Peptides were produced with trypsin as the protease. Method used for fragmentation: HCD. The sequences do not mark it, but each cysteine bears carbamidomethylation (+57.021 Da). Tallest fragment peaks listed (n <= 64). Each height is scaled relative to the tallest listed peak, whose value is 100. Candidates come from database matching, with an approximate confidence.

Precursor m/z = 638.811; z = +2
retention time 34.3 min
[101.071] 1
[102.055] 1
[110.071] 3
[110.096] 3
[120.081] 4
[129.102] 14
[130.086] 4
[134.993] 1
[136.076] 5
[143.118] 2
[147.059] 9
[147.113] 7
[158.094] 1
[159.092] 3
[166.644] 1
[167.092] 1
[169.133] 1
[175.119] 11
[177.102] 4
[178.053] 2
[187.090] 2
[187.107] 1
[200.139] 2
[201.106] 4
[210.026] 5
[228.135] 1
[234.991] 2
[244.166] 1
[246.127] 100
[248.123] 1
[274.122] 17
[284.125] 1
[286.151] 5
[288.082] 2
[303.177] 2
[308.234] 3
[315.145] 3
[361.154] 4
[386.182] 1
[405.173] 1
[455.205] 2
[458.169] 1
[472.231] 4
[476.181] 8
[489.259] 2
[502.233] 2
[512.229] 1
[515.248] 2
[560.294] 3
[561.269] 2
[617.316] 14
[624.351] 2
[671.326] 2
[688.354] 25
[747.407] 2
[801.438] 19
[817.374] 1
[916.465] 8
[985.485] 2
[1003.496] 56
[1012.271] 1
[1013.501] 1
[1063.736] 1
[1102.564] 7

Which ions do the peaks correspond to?
175.119 is y_1 | 303.177 is y_2 | 489.259 is y_3 | 560.294 is y_4 | 617.316 is y_5 | 688.354 is y_6 | 801.438 is y_7 | 916.465 is y_8 | 1003.496 is y_9 | 1102.564 is y_10 | 274.122 is b_2 | 361.154 is b_3 | 476.181 is b_4 | 158.094 is y_1-NH3 | 286.151 is y_2-NH3 | 472.231 is y_3-NH3 | 671.326 is y_6-NH3 | 985.485 is y_9-H2O | 458.169 is b_4-H2O | 147.059 is a_1 | 246.127 is a_2 | 187.107 is internal VS | 315.145 is internal WQ | 386.182 is internal AWQ | 101.071 is Q immonium | 159.092 is W immonium

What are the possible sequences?
[Carbamyl]-MVSDIAGAWQR
Reliability: high
Next best: none

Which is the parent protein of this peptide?
Alpha-actinin-2 (ACTN2, P35609), residues 367 to 377.